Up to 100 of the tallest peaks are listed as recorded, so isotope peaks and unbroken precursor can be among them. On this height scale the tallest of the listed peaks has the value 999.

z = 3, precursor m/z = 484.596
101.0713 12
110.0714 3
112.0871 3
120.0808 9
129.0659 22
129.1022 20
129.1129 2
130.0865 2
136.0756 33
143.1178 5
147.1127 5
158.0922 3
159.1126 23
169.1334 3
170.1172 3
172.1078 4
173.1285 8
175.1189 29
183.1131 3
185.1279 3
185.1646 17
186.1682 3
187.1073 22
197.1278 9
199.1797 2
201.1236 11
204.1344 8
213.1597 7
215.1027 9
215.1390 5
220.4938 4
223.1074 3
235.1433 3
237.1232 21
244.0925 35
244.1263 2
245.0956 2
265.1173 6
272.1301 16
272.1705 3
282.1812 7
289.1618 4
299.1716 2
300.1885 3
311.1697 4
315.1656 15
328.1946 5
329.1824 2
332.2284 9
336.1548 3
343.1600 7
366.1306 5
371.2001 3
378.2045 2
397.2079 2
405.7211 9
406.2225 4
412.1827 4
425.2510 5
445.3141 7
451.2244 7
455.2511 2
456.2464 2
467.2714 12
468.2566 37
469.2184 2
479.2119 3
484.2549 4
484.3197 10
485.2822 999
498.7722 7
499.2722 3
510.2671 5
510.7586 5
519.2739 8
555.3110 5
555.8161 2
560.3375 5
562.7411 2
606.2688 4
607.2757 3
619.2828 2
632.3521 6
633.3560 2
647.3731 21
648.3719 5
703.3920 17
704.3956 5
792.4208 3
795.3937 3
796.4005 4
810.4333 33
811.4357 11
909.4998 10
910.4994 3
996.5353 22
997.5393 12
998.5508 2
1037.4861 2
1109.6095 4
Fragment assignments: 147.1127 = y1+ +K | 204.1344 = y2+ +G | 332.2284 = y3+ +K | 445.3141 = y4+ +I | 560.3375 = y5+ +D | 647.3731 = y6+ +S | 810.4333 = y7+ +Y | 405.7211 = y7++ | 909.4998 = y8+ +V | 455.2511 = y8++ | 996.5353 = y9+ +S | 498.7722 = y9++ | 1109.6095 = y10+ +I | 555.3110 = y10++ | 129.0659 = b2+ +AG | 244.0925 = b3+ +D | 343.1600 = b4+ +V | 456.2464 = b5+ +I | 129.1022 = y1-H2O+ | 130.0865 = y1-NH3+ | 187.1073 = y2-NH3+ | 792.4208 = y7-H2O+ | 397.2079 = y7-NH3++ | 101.0713 = a2+ | 315.1656 = a4+ | 366.1306 = YSD internal | 479.2119 = YSDI internal | 136.0756 = imm. Y | 245.0956 = b3+ M+1 | 406.2225 = y7++ M+1 | 499.2722 = y9++ M+1 | 555.8161 = y10++ M+1 | 648.3719 = y6+ M+1 | 811.4357 = y7+ M+1 | 910.4994 = y8+ M+1 | 997.5393 = y9+ M+1 | 998.5508 = y9+ M+2
Best match: AGDVISVYSDIKGK (99%)
Calculated monoisotopic mass: 1450.7668 Da
Backbone bonds with an ion: 12 of 13
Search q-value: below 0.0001
Source protein: tRNA (cytosine(72)-C(5))-methyltransferase NSUN6 (NSUN6, Q8TEA1)
Location: 144-157
Measured neutral mass: 1450.766 Da
Residues whose order the peaks leave open: A1-G2

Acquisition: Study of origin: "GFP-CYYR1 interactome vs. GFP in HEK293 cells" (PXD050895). Organism: Homo sapiens. Sample conditions: strain: HEK293; material: cell lysate; extract: GFP-Trap affinity pull-down. enzyme=trypsin. Setup: Q Exactive HF-X, HCD.